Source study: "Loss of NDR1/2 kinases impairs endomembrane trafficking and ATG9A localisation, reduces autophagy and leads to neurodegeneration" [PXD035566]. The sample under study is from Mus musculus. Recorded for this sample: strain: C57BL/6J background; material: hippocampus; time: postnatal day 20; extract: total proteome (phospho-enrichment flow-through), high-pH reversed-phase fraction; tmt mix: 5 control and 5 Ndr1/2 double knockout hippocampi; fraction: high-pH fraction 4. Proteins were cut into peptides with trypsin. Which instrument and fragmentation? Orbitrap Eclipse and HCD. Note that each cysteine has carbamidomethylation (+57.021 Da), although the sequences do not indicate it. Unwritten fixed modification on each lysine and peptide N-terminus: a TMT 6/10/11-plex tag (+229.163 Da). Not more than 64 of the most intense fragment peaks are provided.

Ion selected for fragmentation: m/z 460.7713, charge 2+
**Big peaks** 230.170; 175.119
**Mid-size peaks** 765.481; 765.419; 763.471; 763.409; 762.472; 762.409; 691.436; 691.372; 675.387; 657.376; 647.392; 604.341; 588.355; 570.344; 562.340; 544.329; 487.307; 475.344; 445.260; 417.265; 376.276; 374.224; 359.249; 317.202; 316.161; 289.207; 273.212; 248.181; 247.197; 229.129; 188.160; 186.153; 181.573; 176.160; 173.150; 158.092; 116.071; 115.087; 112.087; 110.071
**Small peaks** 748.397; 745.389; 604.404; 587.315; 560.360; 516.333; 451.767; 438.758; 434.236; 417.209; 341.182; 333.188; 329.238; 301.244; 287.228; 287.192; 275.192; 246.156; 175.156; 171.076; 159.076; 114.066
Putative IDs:
1. SGLTSAR 99%
PTMs: only the fixed ones
Chemical formula: C35[13C]4H70N11[15N]O13
Precursor mass error: -1.0 ppm
Matched intensity: 50%
Protein's organism: Mus musculus
Peak assignments:
- y(1), 175.119
- y(2), 246.156
- y(3), 333.188
- y(4), 434.236
- y(6), 604.341
- b(1), 317.202
- b(2), 374.224
- b(3), 487.307
- b(4), 588.355
- b(5), 675.387
- y(1)-17, 158.092
- y(2)-17, 229.129
- y(3)-17, 316.161
- y(4)-17, 417.209
- y(6)-17, 587.315
- b(4)-18, 570.344
- b(5)-18, 657.376
- a(1), 289.207
- a(4), 560.360
- a(5), 647.392
- precursor-18(2+), 451.767
- Imm-R-17, 112.087
- tag ion, 230.170